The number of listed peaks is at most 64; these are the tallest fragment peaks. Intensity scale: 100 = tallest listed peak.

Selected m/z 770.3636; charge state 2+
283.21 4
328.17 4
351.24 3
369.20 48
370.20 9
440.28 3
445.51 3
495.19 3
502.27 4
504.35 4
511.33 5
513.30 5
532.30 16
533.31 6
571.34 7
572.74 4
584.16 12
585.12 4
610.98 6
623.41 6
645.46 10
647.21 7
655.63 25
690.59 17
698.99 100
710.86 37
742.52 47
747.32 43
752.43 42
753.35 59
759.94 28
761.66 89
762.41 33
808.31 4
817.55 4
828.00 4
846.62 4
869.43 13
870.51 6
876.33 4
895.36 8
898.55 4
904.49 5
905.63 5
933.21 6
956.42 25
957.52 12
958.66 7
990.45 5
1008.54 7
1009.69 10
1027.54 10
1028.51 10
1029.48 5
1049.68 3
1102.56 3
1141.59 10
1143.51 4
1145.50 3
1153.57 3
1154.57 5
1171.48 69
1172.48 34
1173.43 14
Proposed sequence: (+27.99)-DSPANASHSLYPPR (leaning) / DS(+27.99)PANASHSLYPPR (doubtful)
Too few site-determining ions to place the modification firmly.
Precursor neutral mass: 1538.713 Da
Explained peaks (first sequence):
- 369.20: y3 +PPR
- 532.30: y4 +Y
- 645.46: y5 +L
- 869.43: y7 +HS
- 956.42: y8 +S
- 1027.54: y9 +A
- 1141.59: y10 +N
- 571.34: y10++
- 655.63: y12++ +PA
- 698.99: y13++ +S
- 328.17: b3 +(+27.99)-DSP
- 513.30: b5 +AN
- 584.16: b6 +A
- 808.31: b8 +SH
- 895.36: b9 +S
- 1008.54: b10 +L
- 1171.48: b11 +Y
- 351.24: y3-H2O
- 495.19: b5-H2O
- 990.45: b10-H2O
- 1153.57: b11-H2O
- 1143.51: a11
- 761.66: parent-H2O++
- 370.20: y3 iso1
- 533.31: y4 iso1
- 585.12: b6 iso1
- 870.51: y7 iso1
- 957.52: y8 iso1
- 1172.48: b11 iso1

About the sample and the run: The analysed material came from Arabidopsis thaliana. The sample was digested using trypsin. The instrument was LTQ Orbitrap Velos. Expect fragment mass errors of up to 0.5 m/z.